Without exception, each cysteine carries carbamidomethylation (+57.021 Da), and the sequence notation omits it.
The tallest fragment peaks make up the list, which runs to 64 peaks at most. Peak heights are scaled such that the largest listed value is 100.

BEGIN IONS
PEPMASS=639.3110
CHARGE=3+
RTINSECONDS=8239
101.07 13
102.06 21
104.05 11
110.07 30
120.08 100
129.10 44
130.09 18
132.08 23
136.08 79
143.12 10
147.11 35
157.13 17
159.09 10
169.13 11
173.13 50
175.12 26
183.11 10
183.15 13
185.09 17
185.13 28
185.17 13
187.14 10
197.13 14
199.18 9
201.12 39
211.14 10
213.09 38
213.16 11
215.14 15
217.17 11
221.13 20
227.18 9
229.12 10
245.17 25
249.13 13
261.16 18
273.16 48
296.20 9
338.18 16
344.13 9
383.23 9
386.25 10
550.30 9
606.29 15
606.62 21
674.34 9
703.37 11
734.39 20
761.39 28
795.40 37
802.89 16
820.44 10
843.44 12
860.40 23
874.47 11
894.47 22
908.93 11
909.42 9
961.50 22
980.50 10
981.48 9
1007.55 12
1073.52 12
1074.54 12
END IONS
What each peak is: y1 +K 147.11, y2 +N 261.16, y5 +AAF 550.30, y15(2+) 802.89, y16(2+) +D 860.40, y17(2+) +P 908.93, y17(3+) 606.29, b2 +VP 197.13, y1-H2O 129.10, y1-NH3 130.09, a2 169.13, internal-PDM 344.13, imm E 102.06, imm M 104.05, imm F 120.08, y17(3+)+i 606.62
Top hit: VPDMAESITEGTLAAFNK with a sodium ion in place of a proton (+21.982 Da) (unlocalised)
Match probability: 0.40
Measured neutral mass: 1914.911 Da

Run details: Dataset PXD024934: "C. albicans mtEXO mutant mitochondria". This sample is of Candida albicans origin. Conditions of this sample: material: isolated mitochondria; extract: FASP trypsin digest. Digestion: trypsin. The instrument in this experiment was LTQ Orbitrap Elite; ions were fragmented by HCD.